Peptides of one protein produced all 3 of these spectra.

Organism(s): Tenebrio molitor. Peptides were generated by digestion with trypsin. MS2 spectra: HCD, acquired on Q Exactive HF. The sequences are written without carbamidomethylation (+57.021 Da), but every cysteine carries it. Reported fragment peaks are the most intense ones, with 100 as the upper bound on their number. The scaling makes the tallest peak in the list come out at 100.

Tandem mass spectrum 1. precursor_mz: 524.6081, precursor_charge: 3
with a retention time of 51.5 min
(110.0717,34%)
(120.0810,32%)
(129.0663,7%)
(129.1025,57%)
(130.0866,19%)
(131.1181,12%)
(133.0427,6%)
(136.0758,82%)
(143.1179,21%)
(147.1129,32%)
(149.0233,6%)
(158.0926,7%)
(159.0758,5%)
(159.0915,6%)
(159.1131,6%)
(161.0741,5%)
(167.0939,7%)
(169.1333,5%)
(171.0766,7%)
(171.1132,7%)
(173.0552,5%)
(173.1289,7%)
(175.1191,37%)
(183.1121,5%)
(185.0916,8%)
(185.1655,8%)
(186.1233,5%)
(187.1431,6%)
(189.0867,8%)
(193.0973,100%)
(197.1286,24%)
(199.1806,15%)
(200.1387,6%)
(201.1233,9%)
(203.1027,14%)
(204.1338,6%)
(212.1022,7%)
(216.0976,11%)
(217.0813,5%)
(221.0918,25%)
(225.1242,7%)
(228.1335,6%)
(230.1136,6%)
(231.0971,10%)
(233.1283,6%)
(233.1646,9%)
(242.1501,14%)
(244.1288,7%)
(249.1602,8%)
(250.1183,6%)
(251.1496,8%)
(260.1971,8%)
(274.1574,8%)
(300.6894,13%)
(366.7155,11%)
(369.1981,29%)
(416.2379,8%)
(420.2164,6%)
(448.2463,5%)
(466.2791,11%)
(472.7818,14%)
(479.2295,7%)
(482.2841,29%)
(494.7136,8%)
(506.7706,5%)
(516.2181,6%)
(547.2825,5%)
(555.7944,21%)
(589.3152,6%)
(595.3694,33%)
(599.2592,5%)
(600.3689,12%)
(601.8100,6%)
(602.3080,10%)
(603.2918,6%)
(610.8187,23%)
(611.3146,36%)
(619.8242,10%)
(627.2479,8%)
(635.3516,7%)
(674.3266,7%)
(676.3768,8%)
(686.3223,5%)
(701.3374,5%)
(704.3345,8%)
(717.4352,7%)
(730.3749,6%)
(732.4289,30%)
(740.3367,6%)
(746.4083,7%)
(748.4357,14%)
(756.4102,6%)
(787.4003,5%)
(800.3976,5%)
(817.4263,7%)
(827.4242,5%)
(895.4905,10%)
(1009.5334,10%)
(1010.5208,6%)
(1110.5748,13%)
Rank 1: GYIQTNYHLIGHR, firm
Annotated peaks: a2+ = 193.0973; immonium Y = 136.0758; y1+ = 175.1191; y10-NH3++ = 611.3146; immonium H = 110.0717; y5+ = 595.3694; y6+ = 732.4289; y4+ = 482.2841; y3+ = 369.1981; b2+ = 221.0918; y10-H2O++ = 610.8187; internal IG-CO = 143.1179; y9++ = 555.7944; internal IQ = 242.1501; y9+ = 1110.5748; internal TN = 216.0976; y6++ = 366.7155; y10++ = 619.8242; y8+ = 1009.5334; y7+ = 895.4905; b10++ = 602.3080; internal HL = 251.1496; y11++ = 676.3768; internal IG = 171.1132; y1-NH3+ = 158.0926; internal QT-H2O = 212.1022; internal QT = 230.1136; y4-NH3++ = 233.1283; internal TNYH = 516.2181; y9-NH3++ = 547.2825; y7++ = 448.2463

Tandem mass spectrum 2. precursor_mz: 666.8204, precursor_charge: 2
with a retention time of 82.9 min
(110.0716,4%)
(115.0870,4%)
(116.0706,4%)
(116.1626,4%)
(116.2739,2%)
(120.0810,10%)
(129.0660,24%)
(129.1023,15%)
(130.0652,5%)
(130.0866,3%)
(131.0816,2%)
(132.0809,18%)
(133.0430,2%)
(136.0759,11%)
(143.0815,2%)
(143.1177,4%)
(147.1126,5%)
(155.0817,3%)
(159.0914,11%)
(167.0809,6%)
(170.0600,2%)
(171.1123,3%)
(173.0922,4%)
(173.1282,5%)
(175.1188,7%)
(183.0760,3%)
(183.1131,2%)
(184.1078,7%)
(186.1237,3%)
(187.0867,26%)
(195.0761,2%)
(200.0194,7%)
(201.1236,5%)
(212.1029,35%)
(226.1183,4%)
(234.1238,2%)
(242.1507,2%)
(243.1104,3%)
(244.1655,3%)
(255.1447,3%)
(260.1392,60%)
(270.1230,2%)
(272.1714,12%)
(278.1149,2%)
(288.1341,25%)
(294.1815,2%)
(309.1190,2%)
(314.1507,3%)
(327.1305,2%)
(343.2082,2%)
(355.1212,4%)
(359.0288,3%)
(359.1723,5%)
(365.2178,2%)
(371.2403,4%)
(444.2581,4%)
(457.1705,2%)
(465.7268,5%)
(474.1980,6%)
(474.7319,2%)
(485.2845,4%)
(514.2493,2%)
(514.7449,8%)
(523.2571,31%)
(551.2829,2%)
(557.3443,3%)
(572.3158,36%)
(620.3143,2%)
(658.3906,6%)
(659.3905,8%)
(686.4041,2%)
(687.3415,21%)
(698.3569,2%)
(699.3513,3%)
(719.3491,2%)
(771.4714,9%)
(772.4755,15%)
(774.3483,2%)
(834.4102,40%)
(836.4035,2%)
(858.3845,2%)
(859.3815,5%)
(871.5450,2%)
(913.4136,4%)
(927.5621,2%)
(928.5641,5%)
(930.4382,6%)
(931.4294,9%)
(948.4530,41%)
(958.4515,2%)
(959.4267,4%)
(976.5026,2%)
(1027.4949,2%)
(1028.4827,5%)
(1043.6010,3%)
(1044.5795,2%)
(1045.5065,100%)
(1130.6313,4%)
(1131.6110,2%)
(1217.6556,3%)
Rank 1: TWPNFDSNVRP, firm
Annotated peaks: y9+ = 1045.5065; a2+ = 260.1392; y8+ = 948.4530; y7+ = 834.4102; y5+ = 572.3158; internal PN = 212.1029; y9++ = 523.2571; b2+ = 288.1341; y6+ = 687.3415; y2+ = 272.1714; immonium W = 159.0914; immonium F = 120.0810; y8-NH3+ = 931.4294; y9-NH3++ = 514.7449; internal PN-CO = 184.1078; y8-H2O+ = 930.4382; internal PNFD = 474.1980; y9-NH3+ = 1028.4827; internal PNF = 359.1723; y8-H2O++ = 465.7268; y4+ = 485.2845; y1+ = 116.0706; y3+ = 371.2403; y2-NH3+ = 255.1447; y9-H2O++ = 514.2493; y9-H2O+ = 1027.4949; b2-H2O+ = 270.1230; y8++ = 474.7319
Probably mixed in: LSSDGVLTITAPR (2+), giving y1+ = 175.1188; b2+ = 201.1236; y3+ = 343.2082; y4+ = 444.2581; y5+ = 557.3443; y6+ = 658.3906; y7+ = 771.4714; y9+ = 927.5621

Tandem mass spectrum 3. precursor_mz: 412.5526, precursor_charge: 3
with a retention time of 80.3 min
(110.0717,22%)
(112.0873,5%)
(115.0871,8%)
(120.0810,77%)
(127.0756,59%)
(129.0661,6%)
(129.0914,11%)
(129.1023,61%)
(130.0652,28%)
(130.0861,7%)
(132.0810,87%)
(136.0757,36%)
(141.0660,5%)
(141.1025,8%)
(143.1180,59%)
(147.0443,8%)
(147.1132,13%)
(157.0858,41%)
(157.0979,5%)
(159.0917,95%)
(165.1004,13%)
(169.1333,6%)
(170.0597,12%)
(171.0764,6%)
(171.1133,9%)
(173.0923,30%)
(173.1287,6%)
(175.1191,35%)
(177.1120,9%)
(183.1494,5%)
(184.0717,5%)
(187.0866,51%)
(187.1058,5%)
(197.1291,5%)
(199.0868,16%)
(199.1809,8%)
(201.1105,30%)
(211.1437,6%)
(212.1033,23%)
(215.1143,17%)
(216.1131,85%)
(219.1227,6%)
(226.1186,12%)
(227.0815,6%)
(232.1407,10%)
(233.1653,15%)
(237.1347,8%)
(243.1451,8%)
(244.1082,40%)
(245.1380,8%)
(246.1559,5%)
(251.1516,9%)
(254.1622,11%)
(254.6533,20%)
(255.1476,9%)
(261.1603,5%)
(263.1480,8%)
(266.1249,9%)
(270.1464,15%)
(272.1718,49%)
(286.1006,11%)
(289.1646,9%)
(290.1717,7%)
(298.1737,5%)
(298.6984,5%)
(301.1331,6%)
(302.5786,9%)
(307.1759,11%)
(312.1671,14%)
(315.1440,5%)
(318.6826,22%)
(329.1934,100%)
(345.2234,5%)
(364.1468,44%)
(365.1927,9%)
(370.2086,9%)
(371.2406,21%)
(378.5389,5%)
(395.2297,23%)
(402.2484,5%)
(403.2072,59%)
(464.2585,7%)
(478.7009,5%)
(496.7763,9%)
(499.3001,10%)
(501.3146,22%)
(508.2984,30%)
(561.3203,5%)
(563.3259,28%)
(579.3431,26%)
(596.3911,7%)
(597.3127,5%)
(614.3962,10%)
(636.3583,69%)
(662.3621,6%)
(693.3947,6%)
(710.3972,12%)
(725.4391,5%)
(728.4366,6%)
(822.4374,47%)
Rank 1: GWGIWGAHVPR, firm
Annotated peaks: immonium W = 159.0917; a2+ = 216.1131; y6+ = 636.3583; y7-NH3++ = 403.2072; y2+ = 272.1718; y7+ = 822.4374; b2+ = 244.1082; y1+ = 175.1191; y4+ = 508.2984; y6++ = 318.6826; immonium H = 110.0717; y3+ = 371.2406; y4++ = 254.6533; y2-H2O+ = 254.1622; y2-NH3+ = 255.1476; internal GAH = 266.1249; internal GAHV = 365.1927; y9++ = 496.7763; y5++ = 290.1717; b3+ = 301.1331; immonium R-NH3 = 112.0873; internal WGA = 315.1440

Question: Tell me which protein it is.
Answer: Peptidoglycan-recognition protein (PGRP-SC2, E2RYF5).

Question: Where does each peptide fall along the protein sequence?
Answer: GWGIWGAHVPR (100-110), GYIQTNYHLIGHR (148-160), TWPNFDSNVRP (178-188).

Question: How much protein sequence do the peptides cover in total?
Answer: 35 of 188 residues (19%).